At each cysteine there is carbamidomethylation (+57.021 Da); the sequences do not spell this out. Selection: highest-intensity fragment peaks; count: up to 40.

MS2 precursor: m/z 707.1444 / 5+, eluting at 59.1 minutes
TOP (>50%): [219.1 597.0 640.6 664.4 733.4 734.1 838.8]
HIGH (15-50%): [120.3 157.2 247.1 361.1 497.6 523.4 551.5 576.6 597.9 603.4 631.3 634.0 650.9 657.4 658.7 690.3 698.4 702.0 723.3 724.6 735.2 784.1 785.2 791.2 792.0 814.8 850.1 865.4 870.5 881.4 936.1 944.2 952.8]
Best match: FVNWQIDQGTHALVPTGTTGESPTLSHTEHDR
ID confidence: 0.90
Formula: C153H231N45O52; Calculated mass: 3530.6815 Da; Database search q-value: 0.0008; From protein: 4-hydroxy-tetrahydrodipicolinate synthase (dapA, A0AAX3WB87); Protein positions: 32-63; Organism: Methylorubrum extorquens; Precursor neutral mass: 3530.686 Da; Residues the ladder does not order: F1-V2, W4-T18, G20-S22, P23-T24, S26-R32
Annotation: 881.4 (y7) | 497.6 (y8 2+ +L) | 597.0 (y10 2+ +PT) | 733.4 (y13 2+ +GES) | 784.1 (y14 2+ +T) | 247.1 (b2 +FV) | 361.1 (b3 +N) | 157.2 (y1-H2O) | 219.1 (a2) | 657.4 (y5 or b5-H2O) | 120.3 (immonium F)

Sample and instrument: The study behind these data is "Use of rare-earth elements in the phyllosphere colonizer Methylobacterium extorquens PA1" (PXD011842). Sample from Methylorubrum extorquens PA1. The sample: strain: PA1; material: bacterial cells. The proteins were cleaved with trypsin. Tandem mass spectra were obtained on Orbitrap Fusion by means of HCD fragmentation. Expect fragment mass errors of up to 0.5 m/z.